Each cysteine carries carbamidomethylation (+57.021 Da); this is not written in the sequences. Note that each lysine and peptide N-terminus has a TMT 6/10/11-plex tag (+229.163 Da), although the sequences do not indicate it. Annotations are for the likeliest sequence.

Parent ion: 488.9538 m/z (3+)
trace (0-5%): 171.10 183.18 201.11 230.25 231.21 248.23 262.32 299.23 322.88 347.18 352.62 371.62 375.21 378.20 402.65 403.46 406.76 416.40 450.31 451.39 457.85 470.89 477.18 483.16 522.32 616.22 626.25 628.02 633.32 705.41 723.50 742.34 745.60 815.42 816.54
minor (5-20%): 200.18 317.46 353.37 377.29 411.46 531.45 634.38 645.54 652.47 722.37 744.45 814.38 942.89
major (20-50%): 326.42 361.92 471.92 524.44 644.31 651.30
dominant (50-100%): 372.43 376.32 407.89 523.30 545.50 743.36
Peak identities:
376.32: y1 +K
523.30: y2 +F
262.32: y2++
651.30: y3 +Q
326.42: y3++
722.37: y4 +A
361.92: y4++
411.46: y5++ +V
644.31: b4
743.36: b5 +V
372.43: b5++
814.38: b6 +A
407.89: b6++
471.92: b7++ +Q
545.50: b8++ +F
634.38: y3-NH3
705.41: y4-NH3
377.29: y1 iso1
524.44: y2 iso1
652.47: y3 iso1
723.50: y4 iso1
744.45: b5 iso1
815.42: b6 iso1
Peptide: DGEIVAQFK
How sure: 99%
Mods: only the fixed ones
Precursor mass error: +0.4 ppm
Intensity explained: 84%
Backbone bonds with an ion: 5 of 8
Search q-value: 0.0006
From protein: ERBB-3 BINDING PROTEIN 1 (PAPYR_8289, A0ABQ8UAZ9)
Measured neutral mass: 1463.840 Da
Stretches of unproven order: D1-I4

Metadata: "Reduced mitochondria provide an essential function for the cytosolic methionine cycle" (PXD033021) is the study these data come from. Origin (species): Paratrimastix pyriformis. Sample conditions: material: cells; tmt channels: differential centrifugation subcellular fractions (LOPIT). Proteins were subjected to digestion with trypsin. Precursors were fragmented using CID; instrument: Orbitrap Fusion. Expect fragment mass errors of up to 0.5 m/z.